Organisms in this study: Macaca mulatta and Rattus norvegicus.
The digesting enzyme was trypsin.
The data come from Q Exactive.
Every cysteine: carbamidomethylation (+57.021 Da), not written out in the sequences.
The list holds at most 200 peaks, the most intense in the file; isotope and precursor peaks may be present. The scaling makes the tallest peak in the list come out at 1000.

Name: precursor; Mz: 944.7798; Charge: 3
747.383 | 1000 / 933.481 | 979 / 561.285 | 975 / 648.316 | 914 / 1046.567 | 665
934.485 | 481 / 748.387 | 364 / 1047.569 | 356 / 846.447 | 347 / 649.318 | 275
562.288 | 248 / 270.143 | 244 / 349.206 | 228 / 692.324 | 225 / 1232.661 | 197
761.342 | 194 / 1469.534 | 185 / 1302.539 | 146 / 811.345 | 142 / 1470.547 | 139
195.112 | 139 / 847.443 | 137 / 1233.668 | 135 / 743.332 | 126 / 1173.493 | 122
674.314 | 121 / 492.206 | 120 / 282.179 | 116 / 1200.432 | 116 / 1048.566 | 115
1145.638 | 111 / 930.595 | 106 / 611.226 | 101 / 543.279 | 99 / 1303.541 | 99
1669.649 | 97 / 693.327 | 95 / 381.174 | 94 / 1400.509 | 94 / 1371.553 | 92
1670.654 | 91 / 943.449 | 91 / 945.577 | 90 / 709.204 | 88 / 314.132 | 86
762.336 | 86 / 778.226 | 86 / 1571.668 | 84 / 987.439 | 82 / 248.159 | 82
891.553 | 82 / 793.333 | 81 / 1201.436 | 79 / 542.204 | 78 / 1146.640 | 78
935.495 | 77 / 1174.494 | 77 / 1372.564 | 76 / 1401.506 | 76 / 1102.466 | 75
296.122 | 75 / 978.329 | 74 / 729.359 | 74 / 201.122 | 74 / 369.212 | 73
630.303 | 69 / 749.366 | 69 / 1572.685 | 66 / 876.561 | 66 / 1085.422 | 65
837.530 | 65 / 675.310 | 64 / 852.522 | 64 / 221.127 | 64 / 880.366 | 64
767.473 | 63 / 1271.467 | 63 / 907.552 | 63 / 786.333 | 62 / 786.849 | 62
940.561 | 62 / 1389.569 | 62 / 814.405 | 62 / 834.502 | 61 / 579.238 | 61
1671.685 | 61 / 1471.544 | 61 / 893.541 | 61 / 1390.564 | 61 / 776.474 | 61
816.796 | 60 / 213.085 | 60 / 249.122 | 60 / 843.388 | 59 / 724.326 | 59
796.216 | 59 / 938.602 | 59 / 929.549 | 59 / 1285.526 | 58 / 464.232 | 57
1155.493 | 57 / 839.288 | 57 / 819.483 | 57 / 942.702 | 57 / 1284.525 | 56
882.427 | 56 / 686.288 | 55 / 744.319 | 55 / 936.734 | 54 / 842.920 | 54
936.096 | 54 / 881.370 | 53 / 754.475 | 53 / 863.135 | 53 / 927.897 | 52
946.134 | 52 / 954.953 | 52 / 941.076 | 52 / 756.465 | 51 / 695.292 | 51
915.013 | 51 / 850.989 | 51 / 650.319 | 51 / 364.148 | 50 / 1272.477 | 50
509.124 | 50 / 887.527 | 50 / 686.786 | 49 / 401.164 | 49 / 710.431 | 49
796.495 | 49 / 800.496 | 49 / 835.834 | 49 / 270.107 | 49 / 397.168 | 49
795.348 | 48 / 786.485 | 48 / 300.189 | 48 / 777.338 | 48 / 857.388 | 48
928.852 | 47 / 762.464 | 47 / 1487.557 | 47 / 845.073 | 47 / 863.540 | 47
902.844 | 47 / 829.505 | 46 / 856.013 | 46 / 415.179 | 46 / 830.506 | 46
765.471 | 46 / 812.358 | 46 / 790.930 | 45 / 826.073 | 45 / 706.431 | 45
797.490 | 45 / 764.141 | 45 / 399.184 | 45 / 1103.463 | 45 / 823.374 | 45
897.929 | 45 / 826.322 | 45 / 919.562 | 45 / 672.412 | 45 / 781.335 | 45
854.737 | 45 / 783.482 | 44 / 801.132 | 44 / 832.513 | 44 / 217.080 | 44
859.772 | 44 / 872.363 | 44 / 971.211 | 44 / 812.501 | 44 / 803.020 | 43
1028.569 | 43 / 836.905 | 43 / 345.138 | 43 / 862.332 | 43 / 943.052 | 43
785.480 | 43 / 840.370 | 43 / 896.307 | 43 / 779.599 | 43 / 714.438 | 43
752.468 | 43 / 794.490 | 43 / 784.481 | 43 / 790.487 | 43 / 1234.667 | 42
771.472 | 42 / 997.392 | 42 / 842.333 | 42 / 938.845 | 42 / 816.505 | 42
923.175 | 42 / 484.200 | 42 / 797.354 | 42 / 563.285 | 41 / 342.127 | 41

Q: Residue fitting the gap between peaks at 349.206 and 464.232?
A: A residue mass of 115.027, that of aspartate (D), matches the observed gap of 115.026.

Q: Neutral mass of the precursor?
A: (m/z − 1.00728) × 3 = 2831.318 Da.

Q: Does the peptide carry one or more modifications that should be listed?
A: Yes (phosphorylation on S7).

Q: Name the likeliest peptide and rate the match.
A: FTDQSLS(+79.97)PEDAESLSVLSVVSPDTTK - 0.90

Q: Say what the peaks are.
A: 201.122: int SL, 213.085: int PD, 217.080: int TD, 221.127: a2, 248.159: y2, 249.122: b2, 282.179: int LSV-H2O, 296.122: int PDT-H2O, 300.189: int LSV, 314.132: int PDT, 342.127: int PED, 345.138: int TDQ, 349.206: y3, 364.148: b3, 399.184: int VSPD, 401.164: int SPDT, 415.179: int PDTT, 464.232: y4, 492.206: b4, 509.124: int S(+79.97)PED, 542.204: int PEDAE, 543.279: y5-H2O, 561.285: y5, 562.288: y5 iso1, 579.238: b5, 630.303: y6-H2O, 648.316: y6, 649.318: y6 iso1, 650.319: y6 iso2, 674.314: b6-H2O, 692.324: b6, 693.327: b6 iso1, 747.383: y7, 748.387: y7 iso1, 761.342: b7-H3PO4, 846.447: y8, 933.481: y9, 934.485: y9 iso1, 935.495: y9 iso2, 987.439: b9-H3PO4, 1046.567: y10, 1047.569: y10 iso1, 1048.566: y10 iso2, 1085.422: b9, 1102.466: b10-H3PO4, 1103.463: b10-H3PO4 iso1, 1145.638: y11, 1146.640: y11 iso1, 1173.493: b11-H3PO4, 1174.494: b11-H3PO4 iso1, 1200.432: b10, 1201.436: b10 iso1, 1232.661: y12, 1233.668: y12 iso1, 1234.667: y12 iso2, 1271.467: b11, 1272.477: b11 iso1, 1302.539: b12-H3PO4, 1303.541: b12-H3PO4 iso1, 1389.569: b13-H3PO4, 1390.564: b13-H3PO4 iso1, 1400.509: b12, 1401.506: b12 iso1, 1469.534: b13-H2O, 1470.547: b13-H2O iso1, 1471.544: b13-H2O iso2, 1487.557: b13, 1669.649: b15-H2O, 1670.654: b15-H2O iso1